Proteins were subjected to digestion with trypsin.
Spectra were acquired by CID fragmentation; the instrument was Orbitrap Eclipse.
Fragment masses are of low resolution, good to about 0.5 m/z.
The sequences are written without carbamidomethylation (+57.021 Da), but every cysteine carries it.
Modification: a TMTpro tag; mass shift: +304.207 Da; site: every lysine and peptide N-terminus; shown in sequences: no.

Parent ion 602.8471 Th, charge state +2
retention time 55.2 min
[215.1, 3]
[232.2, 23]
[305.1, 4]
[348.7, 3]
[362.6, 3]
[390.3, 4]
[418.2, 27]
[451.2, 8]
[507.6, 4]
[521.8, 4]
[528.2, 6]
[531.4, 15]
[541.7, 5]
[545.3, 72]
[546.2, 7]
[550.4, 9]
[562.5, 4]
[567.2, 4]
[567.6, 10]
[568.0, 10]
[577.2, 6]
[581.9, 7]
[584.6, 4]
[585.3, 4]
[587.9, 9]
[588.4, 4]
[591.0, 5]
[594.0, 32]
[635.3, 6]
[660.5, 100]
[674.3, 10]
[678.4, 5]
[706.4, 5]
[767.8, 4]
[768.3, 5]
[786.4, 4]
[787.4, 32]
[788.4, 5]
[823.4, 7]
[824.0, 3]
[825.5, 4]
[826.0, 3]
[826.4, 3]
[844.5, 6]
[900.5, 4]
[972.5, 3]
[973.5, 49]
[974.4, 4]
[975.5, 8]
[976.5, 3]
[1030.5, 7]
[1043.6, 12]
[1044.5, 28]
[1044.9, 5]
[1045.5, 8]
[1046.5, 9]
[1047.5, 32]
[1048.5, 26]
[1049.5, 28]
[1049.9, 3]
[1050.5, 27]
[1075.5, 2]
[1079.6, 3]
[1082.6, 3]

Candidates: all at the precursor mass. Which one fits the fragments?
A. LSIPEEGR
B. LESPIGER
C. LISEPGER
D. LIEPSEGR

D fits best. Matched b and y ions: 6 for A, 4 for B, 6 for C and 10 for D.

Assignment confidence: 99%
Explained peaks:
y2-NH3 215.1
y2 232.2
a1 390.3
b1 418.2
y5-NH3 528.2
b2 531.4
y5 545.3
y5 13C 546.2
prec-H2O²⁺ 594.0
b3 660.5
y6 674.3
y7 787.4
y7 13C 788.4
b5 844.5
b6 973.5
b6 13C 974.4
b7 1030.5